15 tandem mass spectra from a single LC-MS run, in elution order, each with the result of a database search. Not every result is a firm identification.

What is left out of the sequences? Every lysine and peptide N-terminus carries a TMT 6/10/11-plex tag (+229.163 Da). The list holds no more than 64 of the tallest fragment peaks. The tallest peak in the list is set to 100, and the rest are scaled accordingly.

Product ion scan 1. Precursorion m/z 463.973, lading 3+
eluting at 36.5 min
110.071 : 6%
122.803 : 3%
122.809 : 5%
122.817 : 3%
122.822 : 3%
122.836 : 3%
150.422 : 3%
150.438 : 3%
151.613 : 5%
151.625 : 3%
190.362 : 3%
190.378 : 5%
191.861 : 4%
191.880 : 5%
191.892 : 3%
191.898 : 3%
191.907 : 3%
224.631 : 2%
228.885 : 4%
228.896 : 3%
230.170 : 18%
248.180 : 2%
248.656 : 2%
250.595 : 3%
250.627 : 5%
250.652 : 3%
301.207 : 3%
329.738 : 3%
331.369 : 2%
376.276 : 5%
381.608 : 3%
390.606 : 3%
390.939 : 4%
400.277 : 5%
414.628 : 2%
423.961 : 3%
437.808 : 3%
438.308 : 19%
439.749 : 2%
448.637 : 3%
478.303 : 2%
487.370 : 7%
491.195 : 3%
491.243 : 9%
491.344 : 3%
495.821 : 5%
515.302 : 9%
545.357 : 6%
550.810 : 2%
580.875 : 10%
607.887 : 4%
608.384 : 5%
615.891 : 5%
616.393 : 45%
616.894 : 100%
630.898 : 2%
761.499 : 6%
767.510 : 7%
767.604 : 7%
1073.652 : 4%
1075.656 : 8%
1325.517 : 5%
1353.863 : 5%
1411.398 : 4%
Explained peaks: 376.276 = y1, 438.308 = y4 2+, 495.821 = y5 2+, 545.357 = y6 2+, 301.207 = b1, 400.277 = b2, 515.302 = b3, 230.170 = intact tag
ID: AVDAAKK
Reliability: fairly confident
Lower-ranked matches: none in contention
Source protein: Small ribosomal subunit protein uS5 (rpsE, A0A2A5L336); Location: 64-70

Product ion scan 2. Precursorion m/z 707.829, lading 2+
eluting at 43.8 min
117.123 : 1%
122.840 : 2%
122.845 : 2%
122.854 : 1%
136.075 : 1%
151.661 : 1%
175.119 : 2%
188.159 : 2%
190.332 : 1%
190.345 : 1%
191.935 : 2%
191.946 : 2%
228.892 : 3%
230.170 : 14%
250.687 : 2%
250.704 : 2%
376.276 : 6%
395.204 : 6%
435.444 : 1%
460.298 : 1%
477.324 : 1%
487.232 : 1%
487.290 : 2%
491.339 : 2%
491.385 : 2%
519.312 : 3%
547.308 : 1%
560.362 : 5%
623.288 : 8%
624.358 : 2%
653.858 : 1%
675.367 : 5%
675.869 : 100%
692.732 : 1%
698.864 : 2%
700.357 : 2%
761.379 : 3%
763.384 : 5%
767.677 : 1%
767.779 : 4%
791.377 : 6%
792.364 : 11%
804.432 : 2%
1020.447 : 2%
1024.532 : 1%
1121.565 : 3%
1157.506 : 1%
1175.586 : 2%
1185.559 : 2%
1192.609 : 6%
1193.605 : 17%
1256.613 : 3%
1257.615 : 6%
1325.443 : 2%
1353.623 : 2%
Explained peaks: 175.119 = y1, 395.204 = y3, 792.364 = y7, 623.288 = b3, 1020.447 = b7, 136.075 = immonium Y, 230.170 = intact tag
ID: YDDPQGDYGR
Reliability: fairly confident
Lower-ranked matches: none in contention

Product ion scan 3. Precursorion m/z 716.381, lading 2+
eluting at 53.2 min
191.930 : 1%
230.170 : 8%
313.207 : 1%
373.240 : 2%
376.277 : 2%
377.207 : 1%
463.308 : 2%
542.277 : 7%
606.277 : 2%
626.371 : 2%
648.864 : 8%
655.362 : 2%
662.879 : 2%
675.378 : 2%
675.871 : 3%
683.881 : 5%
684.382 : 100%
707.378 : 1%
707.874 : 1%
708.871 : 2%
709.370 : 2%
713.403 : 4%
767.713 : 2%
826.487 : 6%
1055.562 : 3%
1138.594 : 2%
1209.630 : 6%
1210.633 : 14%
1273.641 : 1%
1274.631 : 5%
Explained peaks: 376.277 = y1, 463.308 = y2, 626.371 = y3, 713.403 = y4, 826.487 = y5, 1055.562 = y7, 377.207 = b1, 606.277 = b3, 542.277 = b3-CH4SO, 655.362 = b4-CH4SO, 684.382 = p-CH4SO 2+, 707.378 = p-H2O 2+, 707.874 = p-NH3 2+, 230.170 = intact tag
ID: M[Oxidation]NDISYSK
Reliability: fairly confident
Lower-ranked matches: none in contention
Source protein: Large ribosomal subunit protein bL20 (rplT, A0A0E3CQW6); Location: 71-78

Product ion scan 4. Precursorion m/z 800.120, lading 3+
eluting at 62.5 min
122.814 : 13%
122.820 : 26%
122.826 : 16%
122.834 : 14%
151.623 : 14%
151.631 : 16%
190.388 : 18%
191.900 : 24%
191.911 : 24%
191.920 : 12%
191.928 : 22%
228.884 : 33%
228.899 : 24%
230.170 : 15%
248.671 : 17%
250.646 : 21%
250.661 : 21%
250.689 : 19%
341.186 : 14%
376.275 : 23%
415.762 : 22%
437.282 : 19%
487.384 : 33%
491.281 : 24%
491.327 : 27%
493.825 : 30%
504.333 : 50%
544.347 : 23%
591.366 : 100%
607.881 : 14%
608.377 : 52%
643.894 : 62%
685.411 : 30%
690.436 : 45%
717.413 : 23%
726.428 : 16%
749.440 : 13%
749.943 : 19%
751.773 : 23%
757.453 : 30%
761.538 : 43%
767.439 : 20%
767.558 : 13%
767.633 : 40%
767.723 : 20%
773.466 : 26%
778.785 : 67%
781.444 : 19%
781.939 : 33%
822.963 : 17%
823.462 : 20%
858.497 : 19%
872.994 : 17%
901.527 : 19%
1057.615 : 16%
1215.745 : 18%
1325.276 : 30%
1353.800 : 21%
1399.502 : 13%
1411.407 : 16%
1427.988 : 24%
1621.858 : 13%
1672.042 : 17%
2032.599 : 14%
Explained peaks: 376.275 = y1, 504.333 = y3, 591.366 = y4, 690.436 = y5, 437.282 = b4 2+, 493.825 = b5 2+, 544.347 = b6 2+, 1215.745 = b7, 608.377 = b7 2+, 643.894 = b8 2+, 717.413 = b9 2+, 781.444 = b10 2+, 773.466 = y6-CH4SO, 901.527 = y7-CH4SO, 778.785 = p-CH4SO 3+, 230.170 = intact tag, 781.939 = b10 2+ M+1
ID: KTGQITQAM[Oxidation]QM[Oxidation]VSGAK
Reliability: confident
Lower-ranked matches: none in contention
Source protein: ATP synthase gamma chain (atpG, A0AAX0K471); Location: 17-32

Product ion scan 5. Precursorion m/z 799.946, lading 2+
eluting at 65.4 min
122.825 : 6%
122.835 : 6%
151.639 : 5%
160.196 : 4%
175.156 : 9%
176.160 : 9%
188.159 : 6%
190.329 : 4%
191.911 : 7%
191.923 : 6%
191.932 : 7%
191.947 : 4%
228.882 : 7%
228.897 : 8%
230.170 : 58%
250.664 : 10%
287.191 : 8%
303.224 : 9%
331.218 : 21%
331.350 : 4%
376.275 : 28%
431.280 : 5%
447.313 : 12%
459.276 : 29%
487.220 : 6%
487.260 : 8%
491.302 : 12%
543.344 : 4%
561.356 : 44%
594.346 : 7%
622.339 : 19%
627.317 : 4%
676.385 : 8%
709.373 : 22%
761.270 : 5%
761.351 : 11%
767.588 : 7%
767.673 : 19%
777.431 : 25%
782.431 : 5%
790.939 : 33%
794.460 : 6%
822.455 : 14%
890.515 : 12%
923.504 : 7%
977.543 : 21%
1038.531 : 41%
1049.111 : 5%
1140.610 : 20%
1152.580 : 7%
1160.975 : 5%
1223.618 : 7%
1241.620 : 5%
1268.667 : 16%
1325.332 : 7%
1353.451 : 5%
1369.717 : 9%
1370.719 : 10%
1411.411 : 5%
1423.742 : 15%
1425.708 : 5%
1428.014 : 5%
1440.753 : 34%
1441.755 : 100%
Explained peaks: 376.275 = y1, 447.313 = y2, 561.356 = y3, 676.385 = y4, 777.431 = y5, 890.515 = y6, 977.543 = y7, 1140.610 = y8, 1268.667 = y9, 331.218 = b1, 459.276 = b2, 622.339 = b3, 709.373 = b4, 822.455 = b5, 923.504 = b6, 1038.531 = b7, 1152.580 = b8, 1223.618 = b9, 543.344 = y3-H2O, 303.224 = a1, 431.280 = a2, 594.346 = a3, 794.460 = a5, 790.939 = p-H2O 2+, 230.170 = intact tag
ID: TQYSLTDNAK
Reliability: confident
Lower-ranked matches: none in contention
Source protein: Formate--tetrahydrofolate ligase (fhs, A0AAP8J335); Location: 490-499

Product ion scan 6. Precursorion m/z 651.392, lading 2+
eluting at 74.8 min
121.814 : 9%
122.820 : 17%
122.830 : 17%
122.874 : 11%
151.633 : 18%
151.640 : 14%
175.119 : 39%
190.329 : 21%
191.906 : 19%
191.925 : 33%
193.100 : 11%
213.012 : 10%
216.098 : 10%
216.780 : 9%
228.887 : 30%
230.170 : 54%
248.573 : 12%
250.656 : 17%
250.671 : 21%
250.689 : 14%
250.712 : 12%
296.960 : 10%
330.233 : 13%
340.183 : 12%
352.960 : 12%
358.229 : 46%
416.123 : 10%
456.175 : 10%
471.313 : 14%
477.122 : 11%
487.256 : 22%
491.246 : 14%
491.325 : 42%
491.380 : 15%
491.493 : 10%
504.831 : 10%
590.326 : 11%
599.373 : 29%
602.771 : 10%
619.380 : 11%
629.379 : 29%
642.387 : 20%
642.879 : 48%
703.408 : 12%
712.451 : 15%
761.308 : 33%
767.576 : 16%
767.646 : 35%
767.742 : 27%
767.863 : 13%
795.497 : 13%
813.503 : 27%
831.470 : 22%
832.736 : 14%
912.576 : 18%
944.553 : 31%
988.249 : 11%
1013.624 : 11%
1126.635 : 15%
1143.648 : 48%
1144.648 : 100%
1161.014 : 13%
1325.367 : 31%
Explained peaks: 175.119 = y1, 590.326 = y5, 703.408 = y6, 831.470 = y7, 944.553 = y8, 358.229 = b1, 471.313 = b2, 599.373 = b3, 712.451 = b4, 813.503 = b5, 912.576 = b6, 1013.624 = b7, 795.497 = b5-H2O, 330.233 = a1, 642.387 = p-H2O 2+, 642.879 = p-NH3 2+, 230.170 = intact tag
ID: QLQLTVTNR
Reliability: tentative
Lower-ranked matches: QLQITVTNR (tentative)
The I/L forms fit the peaks equally well.

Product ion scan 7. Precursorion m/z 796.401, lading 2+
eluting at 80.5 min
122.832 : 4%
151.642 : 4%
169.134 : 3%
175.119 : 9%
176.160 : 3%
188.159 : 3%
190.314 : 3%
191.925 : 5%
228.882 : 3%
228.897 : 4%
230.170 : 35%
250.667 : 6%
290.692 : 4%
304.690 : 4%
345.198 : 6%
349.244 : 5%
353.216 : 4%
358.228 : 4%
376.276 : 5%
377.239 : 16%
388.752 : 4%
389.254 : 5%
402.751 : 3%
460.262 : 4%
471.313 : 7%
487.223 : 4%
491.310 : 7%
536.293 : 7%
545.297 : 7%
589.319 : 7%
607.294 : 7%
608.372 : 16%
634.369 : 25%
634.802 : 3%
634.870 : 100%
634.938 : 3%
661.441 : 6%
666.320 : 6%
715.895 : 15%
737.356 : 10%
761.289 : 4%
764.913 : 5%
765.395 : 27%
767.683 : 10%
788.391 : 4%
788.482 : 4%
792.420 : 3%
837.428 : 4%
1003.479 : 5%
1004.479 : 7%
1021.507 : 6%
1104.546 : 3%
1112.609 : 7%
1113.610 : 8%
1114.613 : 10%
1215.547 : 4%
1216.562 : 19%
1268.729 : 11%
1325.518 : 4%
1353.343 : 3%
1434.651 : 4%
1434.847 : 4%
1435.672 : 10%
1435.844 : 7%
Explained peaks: 175.119 = y1, 1003.479 = y9, 377.239 = b1, 589.319 = b3, 349.244 = a1, 230.170 = intact tag
ID: FPDELSGGEQQR
Reliability: fairly confident
Lower-ranked matches: none in contention
Source protein: Cell division ATP-binding protein FtsE (ftsE, A0A2A5L6V2); Location: 134-145
Probably co-isolated: QLHPVDTSLM[Oxidation]GQVAGEAAYR, charge 3, m/z 796.75; its peaks: 471.313 = b2, 608.372 = b3, 666.320 = y6, 737.356 = y7, 1021.507 = y10

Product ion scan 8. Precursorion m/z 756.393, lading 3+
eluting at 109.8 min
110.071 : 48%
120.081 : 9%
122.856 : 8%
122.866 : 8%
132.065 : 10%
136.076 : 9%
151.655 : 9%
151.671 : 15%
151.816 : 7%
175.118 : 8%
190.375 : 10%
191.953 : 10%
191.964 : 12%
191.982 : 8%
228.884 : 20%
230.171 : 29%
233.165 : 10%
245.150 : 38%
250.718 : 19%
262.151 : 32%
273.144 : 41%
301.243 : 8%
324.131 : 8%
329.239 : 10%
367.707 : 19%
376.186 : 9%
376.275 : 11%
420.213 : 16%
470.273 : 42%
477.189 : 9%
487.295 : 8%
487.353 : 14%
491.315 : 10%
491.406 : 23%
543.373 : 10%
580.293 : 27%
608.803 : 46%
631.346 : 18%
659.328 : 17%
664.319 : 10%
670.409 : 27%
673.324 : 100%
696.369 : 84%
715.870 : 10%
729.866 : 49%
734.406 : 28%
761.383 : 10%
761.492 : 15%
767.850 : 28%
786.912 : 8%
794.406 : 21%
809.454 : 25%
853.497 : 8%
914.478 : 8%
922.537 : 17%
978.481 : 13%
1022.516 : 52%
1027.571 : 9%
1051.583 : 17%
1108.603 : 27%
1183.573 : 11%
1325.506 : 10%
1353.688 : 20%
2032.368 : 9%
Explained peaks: 175.118 = y1, 470.273 = y4, 696.369 = y6, 809.454 = y7, 922.537 = y8, 1051.583 = y9, 1108.603 = y10, 631.346 = b4, 794.406 = b5, 1022.516 = b7, 580.293 = b8 2+, 608.803 = b9 2+, 673.324 = b10 2+, 729.866 = b11 2+, 664.319 = b10-H2O 2+, 324.131 = int(HGE), 110.071 = immonium H, 136.076 = immonium Y, 230.171 = intact tag
ID: QMAAYLDHGELIPEPTPR
Reliability: confident
Lower-ranked matches: none in contention
Source protein: tRNA-dihydrouridine synthase (dusB, A0A0D6U4Q0); Location: 238-255

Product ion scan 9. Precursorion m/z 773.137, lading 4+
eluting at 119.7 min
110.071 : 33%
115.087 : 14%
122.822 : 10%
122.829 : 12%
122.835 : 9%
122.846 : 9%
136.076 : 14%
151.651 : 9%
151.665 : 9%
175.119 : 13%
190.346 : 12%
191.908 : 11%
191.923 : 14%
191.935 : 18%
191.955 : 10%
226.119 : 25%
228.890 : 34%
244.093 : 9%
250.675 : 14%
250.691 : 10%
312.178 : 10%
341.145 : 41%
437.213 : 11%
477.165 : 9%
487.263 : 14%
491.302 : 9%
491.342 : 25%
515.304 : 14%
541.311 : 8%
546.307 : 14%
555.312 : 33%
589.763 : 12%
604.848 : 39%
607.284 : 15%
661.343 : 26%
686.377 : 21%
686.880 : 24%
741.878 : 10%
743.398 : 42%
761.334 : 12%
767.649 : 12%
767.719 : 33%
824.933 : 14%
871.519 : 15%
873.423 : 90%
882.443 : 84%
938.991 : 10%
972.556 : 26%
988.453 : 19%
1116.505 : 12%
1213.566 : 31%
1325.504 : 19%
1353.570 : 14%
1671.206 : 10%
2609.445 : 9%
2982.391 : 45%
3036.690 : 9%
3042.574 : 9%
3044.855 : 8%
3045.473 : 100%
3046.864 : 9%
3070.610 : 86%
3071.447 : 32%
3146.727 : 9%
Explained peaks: 175.119 = y1, 312.178 = y2, 661.343 = y5, 873.423 = y7, 437.213 = y7 2+, 988.453 = y8, 1116.505 = y9, 1213.566 = y10, 607.284 = y10 2+, 515.304 = b3, 871.519 = b7, 972.556 = b8, 555.312 = b9 2+, 604.848 = b10 2+, 686.377 = b11 2+, 743.398 = b12 2+, 824.933 = b13 2+, 882.443 = b14 2+, 938.991 = b15 2+, 546.307 = b9-H2O 2+, 226.119 = int(PQ), 244.093 = int(QD), 341.145 = int(PQD), 110.071 = immonium H, 136.076 = immonium Y, 686.880 = b11 2+ M+1
ID: GLDISGVTHVYNYDIPQDPDSYVHR
Reliability: confident
Lower-ranked matches: none in contention
Source protein: DEAD-box ATP-dependent RNA helicase CshA (cshA, A0A0D6U556); Location: 302-326

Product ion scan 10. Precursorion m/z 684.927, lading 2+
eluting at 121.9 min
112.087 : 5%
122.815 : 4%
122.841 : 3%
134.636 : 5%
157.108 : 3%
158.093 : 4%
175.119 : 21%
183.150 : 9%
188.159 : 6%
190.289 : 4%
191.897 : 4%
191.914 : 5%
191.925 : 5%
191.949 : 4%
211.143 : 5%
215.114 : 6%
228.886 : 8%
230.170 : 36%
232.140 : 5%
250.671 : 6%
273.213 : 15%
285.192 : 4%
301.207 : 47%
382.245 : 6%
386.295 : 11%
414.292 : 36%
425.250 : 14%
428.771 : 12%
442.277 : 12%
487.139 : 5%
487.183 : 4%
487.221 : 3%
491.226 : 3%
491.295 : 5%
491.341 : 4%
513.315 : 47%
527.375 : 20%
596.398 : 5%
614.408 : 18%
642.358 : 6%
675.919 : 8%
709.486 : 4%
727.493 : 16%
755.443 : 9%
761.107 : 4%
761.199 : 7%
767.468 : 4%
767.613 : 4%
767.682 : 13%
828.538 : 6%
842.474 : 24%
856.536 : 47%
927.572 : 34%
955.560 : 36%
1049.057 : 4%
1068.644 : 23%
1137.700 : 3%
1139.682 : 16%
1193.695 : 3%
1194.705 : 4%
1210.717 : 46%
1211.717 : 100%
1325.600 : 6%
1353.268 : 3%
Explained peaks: 175.119 = y1, 232.140 = y2, 442.277 = y4, 513.315 = y5, 642.358 = y6, 755.443 = y7, 842.474 = y8, 955.560 = y9, 1068.644 = y10, 301.207 = b1, 414.292 = b2, 527.375 = b3, 614.408 = b4, 727.493 = b5, 856.536 = b6, 927.572 = b7, 1137.700 = b9, 157.108 = y1-H2O, 158.093 = y1-NH3, 215.114 = y2-NH3, 425.250 = y4-NH3, 596.398 = b4-H2O, 709.486 = b5-H2O, 273.213 = a1, 386.295 = a2, 828.538 = a6, 675.919 = p-H2O 2+, 183.150 = int(PI-CO), 211.143 = int(PI), 112.087 = immonium R-NH3, 230.170 = intact tag
ID: AILSLEAPIGR
Reliability: confident
Lower-ranked matches: none in contention

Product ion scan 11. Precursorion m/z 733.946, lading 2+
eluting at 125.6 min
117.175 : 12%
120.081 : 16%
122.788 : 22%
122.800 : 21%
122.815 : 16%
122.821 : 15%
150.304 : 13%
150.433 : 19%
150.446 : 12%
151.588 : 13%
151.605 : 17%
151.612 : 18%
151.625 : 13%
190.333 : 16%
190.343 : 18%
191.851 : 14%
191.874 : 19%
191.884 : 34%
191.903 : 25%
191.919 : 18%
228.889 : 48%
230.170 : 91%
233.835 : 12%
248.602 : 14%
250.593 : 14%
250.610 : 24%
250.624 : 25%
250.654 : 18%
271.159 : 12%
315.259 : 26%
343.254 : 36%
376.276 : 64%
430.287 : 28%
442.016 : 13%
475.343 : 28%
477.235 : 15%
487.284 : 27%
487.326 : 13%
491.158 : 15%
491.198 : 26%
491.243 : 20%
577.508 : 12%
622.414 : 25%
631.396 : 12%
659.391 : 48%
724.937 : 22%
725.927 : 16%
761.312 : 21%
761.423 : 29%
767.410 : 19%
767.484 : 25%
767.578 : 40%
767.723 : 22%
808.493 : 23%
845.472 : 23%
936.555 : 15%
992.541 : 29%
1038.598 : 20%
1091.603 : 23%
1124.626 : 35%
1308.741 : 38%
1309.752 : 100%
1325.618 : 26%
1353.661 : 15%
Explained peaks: 376.276 = y1, 475.343 = y2, 622.414 = y3, 808.493 = y4, 936.555 = y5, 1124.626 = y7, 343.254 = b1, 430.287 = b2, 659.391 = b4, 845.472 = b5, 992.541 = b6, 1091.603 = b7, 315.259 = a1, 631.396 = a4, 724.937 = p-H2O 2+, 120.081 = immonium F, 230.170 = intact tag
ID: LSTQWFVK
Reliability: confident
Lower-ranked matches: none in contention
Source protein: Valine--tRNA ligase (valS, A0AB74ICL7); Location: 358-365

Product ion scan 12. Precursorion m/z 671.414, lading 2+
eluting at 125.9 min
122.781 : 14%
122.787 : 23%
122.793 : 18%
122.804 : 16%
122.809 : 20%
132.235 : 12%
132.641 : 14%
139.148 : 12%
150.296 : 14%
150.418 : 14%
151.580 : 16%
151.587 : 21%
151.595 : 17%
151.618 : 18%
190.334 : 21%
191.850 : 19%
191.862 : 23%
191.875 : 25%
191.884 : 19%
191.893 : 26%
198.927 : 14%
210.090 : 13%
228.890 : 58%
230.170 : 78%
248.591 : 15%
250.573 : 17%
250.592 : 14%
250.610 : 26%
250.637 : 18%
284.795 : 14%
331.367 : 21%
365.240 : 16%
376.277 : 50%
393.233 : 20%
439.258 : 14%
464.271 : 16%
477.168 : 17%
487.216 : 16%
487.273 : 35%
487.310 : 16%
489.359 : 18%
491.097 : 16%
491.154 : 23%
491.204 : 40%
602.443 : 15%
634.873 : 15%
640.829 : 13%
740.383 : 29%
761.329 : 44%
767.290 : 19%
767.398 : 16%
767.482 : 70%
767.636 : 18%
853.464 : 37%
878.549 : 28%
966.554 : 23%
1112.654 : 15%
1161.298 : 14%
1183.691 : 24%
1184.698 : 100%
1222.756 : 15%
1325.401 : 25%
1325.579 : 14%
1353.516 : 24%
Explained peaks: 376.277 = y1, 489.359 = y2, 602.443 = y3, 878.549 = y5, 393.233 = b1, 464.271 = b2, 740.383 = b4, 853.464 = b5, 966.554 = b6, 365.240 = a1, 230.170 = intact tag
ID: YAFELIK
Reliability: confident
Lower-ranked matches: none in contention
Source protein: Glucosamine-6-phosphate deaminase (nagB, A0A0E3D2R2); Location: 15-21

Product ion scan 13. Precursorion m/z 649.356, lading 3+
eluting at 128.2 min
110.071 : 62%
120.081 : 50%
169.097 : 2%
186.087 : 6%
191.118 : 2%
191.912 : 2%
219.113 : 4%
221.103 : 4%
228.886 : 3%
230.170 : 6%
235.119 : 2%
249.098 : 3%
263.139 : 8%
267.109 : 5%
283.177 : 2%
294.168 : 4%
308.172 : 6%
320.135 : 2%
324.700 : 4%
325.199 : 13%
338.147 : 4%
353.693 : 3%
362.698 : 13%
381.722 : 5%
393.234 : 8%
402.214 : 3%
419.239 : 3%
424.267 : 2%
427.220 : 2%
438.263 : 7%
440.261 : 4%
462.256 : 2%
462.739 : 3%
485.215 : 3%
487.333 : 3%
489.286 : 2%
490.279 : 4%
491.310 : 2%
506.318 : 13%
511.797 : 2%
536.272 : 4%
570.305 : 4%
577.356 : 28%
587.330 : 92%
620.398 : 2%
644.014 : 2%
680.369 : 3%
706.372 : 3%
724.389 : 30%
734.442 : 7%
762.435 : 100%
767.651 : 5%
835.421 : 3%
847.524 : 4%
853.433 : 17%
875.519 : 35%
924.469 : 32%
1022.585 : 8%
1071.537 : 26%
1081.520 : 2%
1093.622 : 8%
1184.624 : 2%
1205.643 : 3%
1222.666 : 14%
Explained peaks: 506.318 = b2, 577.356 = b3, 853.433 = b5, 1222.666 = y7-H2O, 835.421 = b5-H2O, 120.081 = immonium F, 230.170 = intact tag
ID: LYAEM[Oxidation]RFWLDK
Reliability: fairly confident
Lower-ranked matches: none in contention
Source protein: Alpha-glucosidase (HWN39_12455, A0A7Y7QHK5); Location: 184-194

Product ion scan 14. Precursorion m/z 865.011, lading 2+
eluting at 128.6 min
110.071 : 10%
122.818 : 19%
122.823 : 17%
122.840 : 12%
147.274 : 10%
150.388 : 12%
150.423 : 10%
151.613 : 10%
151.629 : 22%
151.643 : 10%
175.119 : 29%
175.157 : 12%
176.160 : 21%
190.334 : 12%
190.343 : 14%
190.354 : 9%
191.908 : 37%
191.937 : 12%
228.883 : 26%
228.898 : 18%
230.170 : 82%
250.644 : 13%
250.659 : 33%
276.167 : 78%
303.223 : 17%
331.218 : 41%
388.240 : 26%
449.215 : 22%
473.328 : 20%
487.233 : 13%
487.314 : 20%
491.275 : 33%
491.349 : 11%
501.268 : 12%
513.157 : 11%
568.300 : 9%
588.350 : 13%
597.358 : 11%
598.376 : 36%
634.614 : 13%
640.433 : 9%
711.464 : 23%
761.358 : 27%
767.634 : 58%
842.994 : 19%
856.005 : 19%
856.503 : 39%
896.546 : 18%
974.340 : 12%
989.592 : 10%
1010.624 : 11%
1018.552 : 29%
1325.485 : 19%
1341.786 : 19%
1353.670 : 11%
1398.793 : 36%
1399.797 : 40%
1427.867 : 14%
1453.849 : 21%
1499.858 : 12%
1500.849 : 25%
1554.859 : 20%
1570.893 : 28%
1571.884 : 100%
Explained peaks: 175.119 = y1, 276.167 = y2, 1018.552 = y9, 1341.786 = y12, 1398.793 = y13, 331.218 = b1, 388.240 = b2, 598.376 = b4, 711.464 = b5, 896.546 = b7, 1453.849 = b12, 501.268 = y4-NH3, 303.223 = a1, 856.005 = p-H2O 2+, 856.503 = p-NH3 2+, 230.170 = intact tag, 1399.797 = y13 M+1
ID: TGPLLGQLTTLETR
Reliability: confident
Lower-ranked matches: none in contention

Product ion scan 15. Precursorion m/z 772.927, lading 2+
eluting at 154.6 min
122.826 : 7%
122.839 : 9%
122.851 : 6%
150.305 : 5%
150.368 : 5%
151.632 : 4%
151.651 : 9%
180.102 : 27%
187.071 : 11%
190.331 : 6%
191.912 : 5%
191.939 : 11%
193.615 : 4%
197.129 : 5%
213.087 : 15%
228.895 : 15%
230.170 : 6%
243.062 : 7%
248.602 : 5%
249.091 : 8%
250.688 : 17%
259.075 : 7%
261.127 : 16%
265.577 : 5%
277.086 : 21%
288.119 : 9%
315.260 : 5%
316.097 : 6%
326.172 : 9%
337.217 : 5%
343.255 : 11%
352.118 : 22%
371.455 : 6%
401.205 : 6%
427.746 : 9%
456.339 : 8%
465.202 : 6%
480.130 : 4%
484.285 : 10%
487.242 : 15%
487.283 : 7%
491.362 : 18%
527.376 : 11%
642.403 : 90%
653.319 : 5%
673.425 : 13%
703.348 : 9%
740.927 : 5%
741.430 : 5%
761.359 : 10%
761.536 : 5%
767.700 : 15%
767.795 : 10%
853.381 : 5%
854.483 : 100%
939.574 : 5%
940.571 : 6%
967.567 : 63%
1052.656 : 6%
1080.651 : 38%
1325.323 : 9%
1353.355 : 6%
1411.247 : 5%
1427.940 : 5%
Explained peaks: 352.118 = y3, 465.202 = y4, 343.255 = b1, 456.339 = b2, 527.376 = b3, 642.403 = b4, 854.483 = b6, 967.567 = b7, 1080.651 = b8, 187.071 = y2-H2O, 288.119 = y3-CH4SO, 401.205 = y4-CH4SO, 315.260 = a1, 939.574 = a7, 1052.656 = a8, 740.927 = p-CH4SO 2+, 213.087 = int(DP), 249.091 = int(M[Oxidation]E-CO), 259.075 = int(M[Oxidation]E-H2O), 261.127 = int(LM[Oxidation]), 277.086 = int(M[Oxidation]E), 326.172 = int(PDL), 230.170 = intact tag, 741.430 = p-CH4SO 2+ M+1, 940.571 = a7 M+1
ID: LLADPDLLLM[Oxidation]EG
Reliability: confident
Lower-ranked matches: none in contention

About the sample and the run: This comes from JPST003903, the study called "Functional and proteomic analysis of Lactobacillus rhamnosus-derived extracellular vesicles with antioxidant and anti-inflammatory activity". Sample from Lacticaseibacillus rhamnosus. Sample details: strain: BS-Pro-8 (KCTC 15876BP); material: bacterial vesicles (extracellular vesicles and cell-derived vesicles, pooled); method: TMT 6-plex, nano-LC C18, Orbitrap Exploris 480; tmt channels: extracellular vesicles and cell-derived vesicles. Digestion protease: trypsin. MS/MS fragmentation: HCD.